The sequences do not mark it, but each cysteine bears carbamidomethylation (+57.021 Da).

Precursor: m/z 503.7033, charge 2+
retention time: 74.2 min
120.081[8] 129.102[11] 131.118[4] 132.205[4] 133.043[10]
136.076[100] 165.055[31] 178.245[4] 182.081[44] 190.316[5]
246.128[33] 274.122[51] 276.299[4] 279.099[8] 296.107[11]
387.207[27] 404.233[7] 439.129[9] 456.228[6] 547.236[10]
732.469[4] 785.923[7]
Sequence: CLICYDY [confident]
Molecular formula: C44H63N9O14S2; Bond coverage: 4 of 6; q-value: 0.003; Observed mass: 1005.392 Da; Peptide ends: one end was not made by the enzyme; Residues the ladder does not order: C1-L2, Y5-D6
Annotated peaks:
133.04 → a1
136.08 → immonium Y
182.08 → y1
246.13 → a2
274.12 → b2
279.10 → y2-H2O
387.21 → b3
439.13 → int CYD
547.24 → b4

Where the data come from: The digesting enzyme was Asp-N. Acquired on Orbitrap Exploris 480 with HCD.